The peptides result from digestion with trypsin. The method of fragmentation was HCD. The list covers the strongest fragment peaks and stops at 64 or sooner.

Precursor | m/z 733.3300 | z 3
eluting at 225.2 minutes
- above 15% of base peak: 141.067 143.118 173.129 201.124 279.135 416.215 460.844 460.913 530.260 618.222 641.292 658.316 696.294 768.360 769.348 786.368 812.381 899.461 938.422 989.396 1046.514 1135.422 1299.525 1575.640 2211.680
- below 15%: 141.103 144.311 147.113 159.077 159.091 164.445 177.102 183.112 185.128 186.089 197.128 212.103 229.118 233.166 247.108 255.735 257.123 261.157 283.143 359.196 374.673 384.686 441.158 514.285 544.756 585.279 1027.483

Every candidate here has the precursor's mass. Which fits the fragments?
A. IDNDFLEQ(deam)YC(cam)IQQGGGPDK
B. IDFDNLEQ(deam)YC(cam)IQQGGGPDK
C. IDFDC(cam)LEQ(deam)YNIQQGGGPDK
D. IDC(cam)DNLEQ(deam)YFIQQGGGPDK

Answer: D

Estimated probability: 90%
Also possible: IDC(cam)DN(deam)LEQYFIQQGGGPDK [5%]
Annotation for the leading candidate: y(1) at 147.113 | y(3) at 359.196 | y(4) at 416.215 | y(6) at 530.260 | y(7) at 658.316 | y(8) at 786.368 | y(9) at 899.461 | y(10) at 1046.514 | b(2) at 229.118 | b(5) at 618.222 | b(8) at 989.396 | b(10) at 1299.525 | y(6)-NH3^2+ at 257.123 | y(7)-NH3 at 641.292 | y(8)-H2O at 768.360 | y(8)-NH3 at 769.348 | y(8)-H2O^2+ at 384.686 | b(9)-NH3 at 1135.422 | a(2) at 201.124 | internal QG at 186.089 | internal GGP at 212.103